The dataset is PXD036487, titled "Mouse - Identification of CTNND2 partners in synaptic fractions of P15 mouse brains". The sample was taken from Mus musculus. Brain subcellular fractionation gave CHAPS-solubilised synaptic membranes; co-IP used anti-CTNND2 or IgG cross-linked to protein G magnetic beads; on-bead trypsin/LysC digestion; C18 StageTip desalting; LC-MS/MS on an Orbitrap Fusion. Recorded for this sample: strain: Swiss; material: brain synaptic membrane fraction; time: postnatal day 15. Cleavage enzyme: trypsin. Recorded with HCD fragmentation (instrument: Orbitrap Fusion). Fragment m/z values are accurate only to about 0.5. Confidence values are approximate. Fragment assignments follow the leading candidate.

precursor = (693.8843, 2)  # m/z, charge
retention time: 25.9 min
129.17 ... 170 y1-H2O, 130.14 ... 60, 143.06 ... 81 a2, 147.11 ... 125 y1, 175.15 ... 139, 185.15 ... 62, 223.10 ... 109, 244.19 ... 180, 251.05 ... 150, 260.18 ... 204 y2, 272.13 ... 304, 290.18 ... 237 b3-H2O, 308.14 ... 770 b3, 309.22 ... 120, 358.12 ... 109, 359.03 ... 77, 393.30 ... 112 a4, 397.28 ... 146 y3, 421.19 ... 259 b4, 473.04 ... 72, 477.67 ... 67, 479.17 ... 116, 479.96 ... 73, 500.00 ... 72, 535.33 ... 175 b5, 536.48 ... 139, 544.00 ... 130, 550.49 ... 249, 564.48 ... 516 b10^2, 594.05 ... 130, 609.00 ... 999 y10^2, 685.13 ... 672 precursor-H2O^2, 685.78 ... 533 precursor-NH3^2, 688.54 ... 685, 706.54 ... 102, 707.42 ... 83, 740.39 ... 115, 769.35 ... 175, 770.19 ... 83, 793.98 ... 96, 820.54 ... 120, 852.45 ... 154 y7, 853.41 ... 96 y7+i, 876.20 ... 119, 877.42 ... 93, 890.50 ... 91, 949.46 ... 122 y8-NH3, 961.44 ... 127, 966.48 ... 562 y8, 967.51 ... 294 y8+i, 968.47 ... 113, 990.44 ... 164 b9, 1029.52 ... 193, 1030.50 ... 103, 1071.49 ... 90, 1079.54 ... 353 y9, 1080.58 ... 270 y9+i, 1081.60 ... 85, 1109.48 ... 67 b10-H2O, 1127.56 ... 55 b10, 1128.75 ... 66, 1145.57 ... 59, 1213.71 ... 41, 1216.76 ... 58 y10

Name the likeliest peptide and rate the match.
GIHLNNNLNHLK
Confidence: 99%

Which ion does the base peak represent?
Ion: y10^2. m/z: 609.00. Corresponds to the last 10 residues (HLNNNLNHLK), charge 2+.

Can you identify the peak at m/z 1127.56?
mz=1127.56; ion=b10; description=the first 10 residues (GIHLNNNLNH), charge 1+

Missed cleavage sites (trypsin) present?
No missed cleavages.

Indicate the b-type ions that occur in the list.
b3, b4, b5, b9 and b10.